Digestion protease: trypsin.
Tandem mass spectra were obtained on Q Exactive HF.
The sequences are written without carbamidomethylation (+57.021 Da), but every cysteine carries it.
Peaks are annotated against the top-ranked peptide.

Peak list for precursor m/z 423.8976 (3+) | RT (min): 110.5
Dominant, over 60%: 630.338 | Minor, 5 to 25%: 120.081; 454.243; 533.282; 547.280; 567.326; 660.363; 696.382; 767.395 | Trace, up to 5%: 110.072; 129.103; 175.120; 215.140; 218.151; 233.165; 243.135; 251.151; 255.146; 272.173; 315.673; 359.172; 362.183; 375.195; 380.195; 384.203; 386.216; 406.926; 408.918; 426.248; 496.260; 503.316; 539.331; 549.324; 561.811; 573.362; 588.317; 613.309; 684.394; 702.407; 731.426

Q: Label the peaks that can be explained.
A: 175.120 -> y1, 272.173 -> y2, 386.216 -> y3, 533.282 -> y4, 630.338 -> y5, 315.673 -> y5^2+, 767.395 -> y6, 384.203 -> y6^2+, 561.811 -> y9^2+, 255.146 -> y2-NH3, 613.309 -> y5-NH3, 496.260 -> y8-H2O^2+, 233.165 -> a2, 215.140 -> IE-CO internal, 243.135 -> IE internal, 251.151 -> LH internal, 359.172 -> PFN internal, 362.183 -> ELH-H2O internal, 380.195 -> ELH internal, 110.072 -> imm. H, 120.081 -> imm. F

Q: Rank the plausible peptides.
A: FIELHPFNPR (0.99)